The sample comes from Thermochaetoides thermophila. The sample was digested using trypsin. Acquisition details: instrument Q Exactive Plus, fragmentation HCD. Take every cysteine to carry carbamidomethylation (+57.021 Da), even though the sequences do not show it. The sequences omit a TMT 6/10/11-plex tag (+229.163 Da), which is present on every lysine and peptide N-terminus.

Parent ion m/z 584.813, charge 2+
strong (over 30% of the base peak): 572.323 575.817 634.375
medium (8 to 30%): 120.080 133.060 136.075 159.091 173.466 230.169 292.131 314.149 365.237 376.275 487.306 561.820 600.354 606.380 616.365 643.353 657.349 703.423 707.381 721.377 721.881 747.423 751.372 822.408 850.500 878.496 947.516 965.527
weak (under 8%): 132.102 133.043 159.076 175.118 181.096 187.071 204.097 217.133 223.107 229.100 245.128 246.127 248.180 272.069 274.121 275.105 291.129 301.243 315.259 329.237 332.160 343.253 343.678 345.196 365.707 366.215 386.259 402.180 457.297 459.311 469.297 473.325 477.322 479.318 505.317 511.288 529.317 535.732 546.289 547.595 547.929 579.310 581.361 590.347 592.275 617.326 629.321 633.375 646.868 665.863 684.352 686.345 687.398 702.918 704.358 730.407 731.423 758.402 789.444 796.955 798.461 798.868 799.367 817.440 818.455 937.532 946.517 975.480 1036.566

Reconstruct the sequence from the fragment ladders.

The neutral mass calculated from the precursor m/z 584.813 and charge 2+ is 1167.611 Da.

Reading the y ions from the C-terminus, with water plus a proton (19.018) as the start:
y1 133.060: +114.042 = N
y2 204.097: +71.037 = A
y3 291.129: +87.032 = S
Step from the last y ion to MH+: 877.49 = a gap that this step does not resolve

b series from the N-terminal end, starting value H+ (1.007):
b1 329.237: +328.230 = V with the terminal +229.16
b2 386.259: +57.022 = G
b3 487.306: +101.047 = T
b4 634.375: +147.069 = F
b5 731.423: +97.048 = P
b6 878.496: +147.073 = F
b7 965.527: +87.031 = S
b8 1036.566: +71.039 = A
From the final b ion to the whole peptide (MH+ minus water): 114.04 = N

VGTFPFSAN matches; calculated mass 1167.613 Da.

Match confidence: very strong, 99%
Identified fragments: 120.080 = imm. F | 133.060 = y1 | 187.071 = y2-NH3 | 204.097 = y2 | 230.169 = intact tag | 291.129 = y3 | 301.243 = a1 | 314.149 = int(PFS-H2O) | 329.237 = b1 | 332.160 = int(PFS) | 386.259 = b2 | 459.311 = a3 | 469.297 = b3-H2O | 487.306 = b3 | 606.380 = a4 | 616.365 = b4-H2O | 634.375 = b4 | 731.423 = b5 | 850.500 = a6 | 878.496 = b6 | 937.532 = a7 | 947.516 = b7-H2O | 965.527 = b7 | 1036.566 = b8